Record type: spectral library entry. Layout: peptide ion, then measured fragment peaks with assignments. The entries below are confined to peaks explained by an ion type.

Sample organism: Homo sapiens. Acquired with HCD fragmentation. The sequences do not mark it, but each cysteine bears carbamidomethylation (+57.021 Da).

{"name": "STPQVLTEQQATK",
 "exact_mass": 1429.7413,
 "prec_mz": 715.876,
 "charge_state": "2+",
 "peakList": [[129.102,1.59,"y1-H2O"],[130.086,1.45,"y1-NH3"],[147.113,4.15,"y1"],[161.092,5.37,"a2"],[189.087,6.08,"b2"],[198.123,7.45,"int(PQ-CO)"],[226.118,61.87,"int(PQ)"],[248.159,6.64,"y2"],[319.197,4.57,"y3"],[325.186,34.77,"int(PQV)"],[396.187,1.26,"b4-H2O"],[414.198,4.25,"b4"],[430.232,1.07,"y4-NH3"],[438.270,8.86,"int(PQVL)"],[447.255,5.36,"y4"],[487.214,1.29,"int(TEQQ)"],[495.252,1.55,"b5-H2O"],[513.268,3.82,"b5"],[539.316,1.63,"int(PQVLT)"],[558.283,3.70,"y5-NH3"],[564.305,4.66,"y10-H2O^2"],[573.309,1.14,"y10^2"],[575.314,8.47,"y5"],[612.832,7.98,"y11-H2O^2"],[613.325,20.74,"y11-NH3^2"],[621.837,100.00,"y11^2"],[672.356,3.16,"y12^2"],[704.355,14.34,"y6"],[706.872,4.69,"precursor-H2O^2"],[805.404,38.53,"y7"],[900.481,3.04,"y8-H2O"],[918.488,58.30,"y8"],[1000.535,1.47,"y9-NH3"],[1017.556,51.95,"y9"],[1128.590,5.41,"y10-NH3"],[1145.618,8.84,"y10"],[1242.664,12.38,"y11"]]}
Reliability: 99%

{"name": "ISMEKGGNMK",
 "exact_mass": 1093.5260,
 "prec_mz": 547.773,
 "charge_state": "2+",
 "peakList": [[129.103,21.83,"y1-H2O"],[130.086,9.81,"y1-NH3"],[147.113,12.89,"y1"],[173.129,16.16,"a2"],[191.085,9.54,"int(SM-CO)"],[201.124,19.12,"b2"],[219.080,7.10,"int(SM)"],[229.095,2.06,"int(GGN)"],[233.095,2.53,"int(ME-CO)"],[261.091,2.72,"int(ME)"],[278.154,5.73,"y2"],[314.153,7.63,"b3-H2O"],[348.123,5.62,"int(SME)"],[373.187,6.10,"y7-H2O^2"],[382.193,2.50,"y7^2"],[392.197,2.36,"y3"],[447.713,29.66,"y8^2"],[461.208,2.22,"b4"],[482.225,7.39,"y9-H2O^2"],[482.720,2.93,"y9-NH3^2"],[491.229,100.00,"y9^2"],[506.241,46.41,"y5"],[538.769,12.49,"precursor-H2O^2"],[539.263,5.29,"precursor-NH3^2"],[634.335,37.01,"y6"],[745.370,7.48,"y7-H2O"],[763.377,37.77,"y7"],[817.385,5.06,"b8"],[877.400,2.89,"y8-NH3"],[894.419,37.66,"y8"],[948.429,2.09,"b9"],[963.433,4.87,"y9-H2O"],[964.433,5.23,"y9-NH3"],[981.451,48.12,"y9"]]}
Reliability: 99%

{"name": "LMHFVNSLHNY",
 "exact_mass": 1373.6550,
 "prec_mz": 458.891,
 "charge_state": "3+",
 "peakList": [[110.071,100.00,"Imm-H"],[120.081,42.21,"Imm-F"],[136.076,54.10,"Imm-Y"],[182.081,11.32,"y1"],[217.137,12.26,"a2"],[241.112,8.78,"int(MH-CO)"],[251.151,15.88,"int(LH)"],[252.108,22.01,"int(HN)"],[257.139,9.24,"int(HF-CO)"],[269.106,57.57,"int(MH)"],[279.096,8.73,"y2-NH3"],[285.134,22.12,"int(HF)"],[296.124,12.98,"y2"],[320.171,8.12,"int(SLH-H2O)"],[338.180,13.84,"int(SLH)"],[364.180,10.20,"b3-H2O"],[382.190,62.50,"b3"],[416.174,30.91,"int(MHF)"],[433.182,49.41,"y3"],[452.225,17.76,"int(NSLH)"],[453.215,10.00,"precursor-NH3^3"],[501.262,15.67,"a4"],[529.258,35.01,"b4"],[546.268,14.34,"y4"],[557.256,9.85,"y9-NH3^2"],[622.781,7.46,"y10-NH3^2"],[628.329,17.24,"b5"],[633.297,26.46,"y5"],[730.316,14.42,"y6-NH3"],[747.343,20.78,"y6"],[811.390,7.90,"b7-H2O"],[812.391,8.15,"b7-H2O isotope"],[829.391,10.25,"b7"],[976.452,11.62,"y8-NH3"],[993.474,11.43,"y8"]]}
Reliability: 99%

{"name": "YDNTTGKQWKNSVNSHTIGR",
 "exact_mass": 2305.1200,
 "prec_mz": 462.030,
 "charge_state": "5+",
 "peakList": [[101.072,5.05,"Imm-Q"],[110.072,21.31,"Imm-H"],[136.076,100.00,"Imm-Y"],[159.092,6.79,"Imm-W"],[175.119,5.42,"y1"],[232.141,5.57,"y2"],[242.114,4.87,"int(TTG-H2O)"],[251.103,5.44,"a2"],[260.124,3.74,"int(TTG)"],[279.098,4.06,"b2"],[292.169,4.05,"y5^2"],[345.225,7.43,"y3"],[392.707,7.00,"y7^2"],[446.272,16.78,"y4"],[485.758,3.87,"y9^2"],[542.779,9.64,"y10^2"],[571.305,7.89,"y15^3"],[583.331,5.51,"y5"],[604.987,10.31,"y16^3"],[606.827,4.49,"y11^2"],[638.670,3.72,"y17^3"],[639.005,6.44,"y17^3 isotope"],[670.364,5.59,"y6"],[699.866,3.56,"y12^2"],[784.407,9.15,"y7"]]}
Reliability: 90%